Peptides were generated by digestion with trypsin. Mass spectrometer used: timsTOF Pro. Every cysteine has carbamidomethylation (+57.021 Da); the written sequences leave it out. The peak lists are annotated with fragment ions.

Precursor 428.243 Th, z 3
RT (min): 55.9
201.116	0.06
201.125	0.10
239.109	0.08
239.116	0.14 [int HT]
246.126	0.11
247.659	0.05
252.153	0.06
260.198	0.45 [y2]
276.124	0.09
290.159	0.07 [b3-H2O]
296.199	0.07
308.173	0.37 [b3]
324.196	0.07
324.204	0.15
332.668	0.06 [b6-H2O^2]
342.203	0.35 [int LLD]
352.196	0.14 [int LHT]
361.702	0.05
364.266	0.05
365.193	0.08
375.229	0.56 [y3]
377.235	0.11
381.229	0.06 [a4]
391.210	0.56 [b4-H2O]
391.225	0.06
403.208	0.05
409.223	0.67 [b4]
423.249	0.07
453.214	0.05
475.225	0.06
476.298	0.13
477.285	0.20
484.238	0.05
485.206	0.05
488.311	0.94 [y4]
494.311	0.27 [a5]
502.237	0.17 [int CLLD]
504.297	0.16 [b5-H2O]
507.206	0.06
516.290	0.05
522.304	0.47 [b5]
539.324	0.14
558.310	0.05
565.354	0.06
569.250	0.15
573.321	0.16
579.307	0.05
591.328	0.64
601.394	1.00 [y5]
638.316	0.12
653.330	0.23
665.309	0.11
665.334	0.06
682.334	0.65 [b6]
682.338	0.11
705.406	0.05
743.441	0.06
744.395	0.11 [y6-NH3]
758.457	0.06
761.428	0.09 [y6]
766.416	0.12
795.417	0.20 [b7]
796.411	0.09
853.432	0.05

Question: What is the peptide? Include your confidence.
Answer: {"GLHTLCLLDIK": "very strong, 99%"}

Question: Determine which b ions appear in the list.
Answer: b3, b4, b5, b6 and b7.

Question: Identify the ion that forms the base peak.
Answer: At m/z 601.394 the ion is y5, which denotes the last 5 residues (LLDIK), charge 1+.